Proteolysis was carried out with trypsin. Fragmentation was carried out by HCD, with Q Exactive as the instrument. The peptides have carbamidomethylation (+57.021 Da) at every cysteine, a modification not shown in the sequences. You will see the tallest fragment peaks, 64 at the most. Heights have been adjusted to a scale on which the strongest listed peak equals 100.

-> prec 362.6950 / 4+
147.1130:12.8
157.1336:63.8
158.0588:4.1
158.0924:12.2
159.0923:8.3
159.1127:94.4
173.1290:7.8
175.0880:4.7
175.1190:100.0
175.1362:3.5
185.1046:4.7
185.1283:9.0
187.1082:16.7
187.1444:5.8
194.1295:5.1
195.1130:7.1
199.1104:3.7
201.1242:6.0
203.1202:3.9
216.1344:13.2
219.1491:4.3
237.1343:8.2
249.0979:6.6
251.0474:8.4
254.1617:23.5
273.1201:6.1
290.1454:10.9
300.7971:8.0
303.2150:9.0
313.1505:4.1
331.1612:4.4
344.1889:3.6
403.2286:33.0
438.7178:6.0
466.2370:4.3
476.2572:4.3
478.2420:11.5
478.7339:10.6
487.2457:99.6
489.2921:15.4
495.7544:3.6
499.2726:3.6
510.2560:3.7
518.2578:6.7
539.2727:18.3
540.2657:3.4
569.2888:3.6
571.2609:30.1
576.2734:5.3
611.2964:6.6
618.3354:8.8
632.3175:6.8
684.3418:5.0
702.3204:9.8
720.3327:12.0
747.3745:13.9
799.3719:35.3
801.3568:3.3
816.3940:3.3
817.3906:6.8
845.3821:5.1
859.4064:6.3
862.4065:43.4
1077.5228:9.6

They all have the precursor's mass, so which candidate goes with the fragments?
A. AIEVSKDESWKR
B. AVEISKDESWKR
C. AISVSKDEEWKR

Answer: C (AISVSKDEEWKR). Looking at matched b and y ions, we get 6 for A, 4 for B and 11 for C.

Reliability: confident, 99%
Peak identities:
m/z 175.1190: y(1) +R
m/z 303.2150: y(2) +K
m/z 489.2921: y(3) +W
m/z 618.3354: y(4) +E
m/z 747.3745: y(5) +E
m/z 862.4065: y(6) +D
m/z 495.7544: y(7)^2 +K
m/z 1077.5228: y(8) +S
m/z 539.2727: y(8)^2
m/z 632.3175: y(10)^2 +SV
m/z 185.1283: b(2) +AI
m/z 158.0924: y(1)-17
m/z 845.3821: y(6)-17
m/z 487.2457: y(7)-17^2
m/z 157.1336: a(2)
m/z 159.1127: internal SV-28
m/z 173.1290: internal IS-28
m/z 187.1082: internal SV
m/z 201.1242: internal IS
m/z 216.1344: internal SK
m/z 313.1505: internal SKD-18
m/z 331.1612: internal SKD
m/z 159.0923: imm. W